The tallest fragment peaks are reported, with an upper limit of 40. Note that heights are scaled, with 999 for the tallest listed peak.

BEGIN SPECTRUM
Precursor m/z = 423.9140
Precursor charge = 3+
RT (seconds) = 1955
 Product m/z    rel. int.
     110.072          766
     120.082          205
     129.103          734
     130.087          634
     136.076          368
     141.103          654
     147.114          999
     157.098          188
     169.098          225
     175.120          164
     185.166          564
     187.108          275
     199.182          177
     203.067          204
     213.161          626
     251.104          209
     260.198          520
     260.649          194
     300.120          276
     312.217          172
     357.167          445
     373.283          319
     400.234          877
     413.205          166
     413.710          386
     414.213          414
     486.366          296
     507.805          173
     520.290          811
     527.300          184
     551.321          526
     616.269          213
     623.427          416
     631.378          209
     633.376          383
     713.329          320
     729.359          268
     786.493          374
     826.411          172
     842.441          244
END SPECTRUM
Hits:
* APSDLYHIILK | almost certain
Modifications: none
Elemental formula: C60H96N14O16
Mass error: +5.7 ppm
Explained intensity: 63%
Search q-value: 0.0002
Protein's organism: Equus caballus
Precursor neutral mass: 1268.720 Da
Order not fixed by the main ion series: D4-L5
Ions assigned: 110.072 is immonium H; 129.103 is y1-H2O; 130.087 is y1-NH3; 136.076 is immonium Y; 141.103 is a2; 147.114 is y1; 169.098 is b2; 203.067 is internal-SD; 260.198 is y2; 300.120 is internal-PSD; 312.217 is y5 2+; 373.283 is y3; 400.234 is y10 3+; 413.205 is internal-PSDL; 414.213 is internal-LYH; 486.366 is y4; 507.805 is y8 2+; 527.300 is internal-LYHI; 551.321 is y9 2+; 623.427 is y5; 713.329 is internal-PSDLYH; 786.493 is y6

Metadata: organism=Equus caballus. Experimental condition: material: airway mucus from bronchoalveolar lavage fluid; extract: Alcian Blue precipitated mucus pellet, FASP tryptic digest. The proteins underwent trypsin digestion. Measured on Q Exactive HF (HCD).